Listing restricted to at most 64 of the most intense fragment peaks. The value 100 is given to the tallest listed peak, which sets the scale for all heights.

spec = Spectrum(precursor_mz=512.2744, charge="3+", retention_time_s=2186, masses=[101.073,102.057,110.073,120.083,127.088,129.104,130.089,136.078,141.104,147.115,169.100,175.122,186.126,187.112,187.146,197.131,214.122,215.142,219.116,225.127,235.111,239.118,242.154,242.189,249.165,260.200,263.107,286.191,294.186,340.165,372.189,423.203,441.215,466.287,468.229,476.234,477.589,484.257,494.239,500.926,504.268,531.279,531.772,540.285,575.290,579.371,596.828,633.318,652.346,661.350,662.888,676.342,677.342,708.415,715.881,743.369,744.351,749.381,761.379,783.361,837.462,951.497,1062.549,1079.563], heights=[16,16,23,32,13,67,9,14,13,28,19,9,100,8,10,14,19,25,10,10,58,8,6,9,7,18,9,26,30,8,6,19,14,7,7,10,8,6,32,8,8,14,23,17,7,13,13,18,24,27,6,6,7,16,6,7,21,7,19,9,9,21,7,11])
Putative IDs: {"NVEIQNEELYRK": 0.99}
Chemical formula: C66H107N19O23
Theoretical neutral mass: 1533.7787 Da
Mass error: +14.7 ppm
Explained intensity: 46%
Cleavages seen: 9 of 11
Interpreted peaks:
m/z 186.13: a2
m/z 129.10: y1-H2O
m/z 147.12: y1
m/z 661.35: y10++
m/z 286.19: y2-NH3
m/z 652.35: y10-H2O++
m/z 531.77: y8-NH3++
m/z 951.50: y7
m/z 214.12: b2
m/z 540.29: y8++
m/z 101.07: immonium Q
m/z 708.42: y5
m/z 102.06: immonium E
m/z 136.08: immonium Y
m/z 531.28: y8-H2O++
m/z 579.37: y4
m/z 596.83: y9++
m/z 1079.56: y8
m/z 130.09: y1-NH3
m/z 837.46: y6
m/z 466.29: y3

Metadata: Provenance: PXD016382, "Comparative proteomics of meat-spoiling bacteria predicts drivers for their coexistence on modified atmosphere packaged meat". Experimental condition: material: bacterial cells; medium: meat simulation medium; time: exponential growth phase. Proteins were cut into peptides with trypsin. Fragmentation by HCD; spectra measured on Q Exactive HF-X.